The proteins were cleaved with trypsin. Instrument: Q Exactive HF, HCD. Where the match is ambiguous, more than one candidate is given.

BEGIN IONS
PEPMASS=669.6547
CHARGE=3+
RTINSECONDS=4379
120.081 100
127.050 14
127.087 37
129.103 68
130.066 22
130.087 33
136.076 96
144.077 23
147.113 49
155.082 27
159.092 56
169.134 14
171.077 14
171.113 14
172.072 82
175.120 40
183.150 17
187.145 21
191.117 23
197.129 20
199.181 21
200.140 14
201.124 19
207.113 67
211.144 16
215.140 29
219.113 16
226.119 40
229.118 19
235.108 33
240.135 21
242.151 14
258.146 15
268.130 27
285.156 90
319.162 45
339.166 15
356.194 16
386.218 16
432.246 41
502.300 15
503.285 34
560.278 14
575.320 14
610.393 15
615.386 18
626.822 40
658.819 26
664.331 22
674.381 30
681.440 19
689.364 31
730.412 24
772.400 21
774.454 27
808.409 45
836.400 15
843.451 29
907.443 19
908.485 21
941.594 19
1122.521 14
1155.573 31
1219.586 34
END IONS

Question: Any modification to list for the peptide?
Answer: Yes, record oxidation on M13.

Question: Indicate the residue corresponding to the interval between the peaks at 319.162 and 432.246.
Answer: The difference is 113.084, which corresponds to leucine or isoleucine (L/I), residue mass 113.084.

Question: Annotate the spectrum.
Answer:
- 147.113: y1 +K
- 319.162: y3 +GD
- 432.246: y4 +L
- 503.285: y5 +A
- 689.364: y6 +W
- 836.400: y7 +M(ox)
- 907.443: y8 +A
- 1122.521: y10 +SQ
- 1219.586: y11 +P
- 658.819: y12^2+ +P
- 172.072: b2 +NG
- 285.156: b3 +I
- 356.194: b4 +A
- 129.103: y1-H2O
- 130.087: y1-NH3
- 772.400: y7-CH4SO
- 626.822: y12-CH4SO^2+
- 268.130: b3-NH3
- 339.166: b4-NH3
- 144.077: a2
- 242.151: internal GIA
- 120.081: imm(F)
- 159.092: imm(W)

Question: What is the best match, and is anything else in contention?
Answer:
1. NGIAFMGPPSQAM(ox)WALGDK, 0.99